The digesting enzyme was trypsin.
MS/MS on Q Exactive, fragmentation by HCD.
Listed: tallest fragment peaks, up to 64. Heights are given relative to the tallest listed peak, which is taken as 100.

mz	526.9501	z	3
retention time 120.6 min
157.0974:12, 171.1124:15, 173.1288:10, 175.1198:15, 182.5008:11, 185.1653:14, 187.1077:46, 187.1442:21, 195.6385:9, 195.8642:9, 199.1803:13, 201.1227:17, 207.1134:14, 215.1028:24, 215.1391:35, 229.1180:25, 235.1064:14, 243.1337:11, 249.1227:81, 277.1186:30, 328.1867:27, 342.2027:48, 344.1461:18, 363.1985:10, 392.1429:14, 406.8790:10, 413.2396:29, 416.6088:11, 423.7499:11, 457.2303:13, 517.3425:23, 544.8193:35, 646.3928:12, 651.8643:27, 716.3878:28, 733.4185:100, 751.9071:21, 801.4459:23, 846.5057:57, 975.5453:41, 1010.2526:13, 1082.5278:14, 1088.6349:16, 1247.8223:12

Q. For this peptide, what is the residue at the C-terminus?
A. Lysine [K].

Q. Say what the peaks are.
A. 173.1288 -> internal LS-CO, 187.1077 -> internal DV-CO, 187.1442 -> internal TL-CO, 201.1227 -> internal LS, 215.1028 -> internal DV, 215.1391 -> internal TL, 243.1337 -> internal LE, 249.1227 -> a2+, 277.1186 -> b2+, 328.1867 -> internal DVL, 342.2027 -> internal VLE, 344.1461 -> internal EDV, 392.1429 -> b3+, 423.7499 -> y7++, 457.2303 -> internal EDVL, 517.3425 -> y4+, 544.8193 -> y9++, 646.3928 -> y5+, 651.8643 -> y11++, 716.3878 -> y12++, 733.4185 -> y6+, 846.5057 -> y7+, 975.5453 -> y8+, 1088.6349 -> y9+

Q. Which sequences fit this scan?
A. FEDVLELSETLRK, 99%

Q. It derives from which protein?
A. Tryptophan synthase alpha chain (trpA, O67502), residues 78 to 90.

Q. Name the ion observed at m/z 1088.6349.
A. Ion: y9+. m/z: 1088.6349. Corresponds to the last 9 residues (LELSETLRK), charge 1+.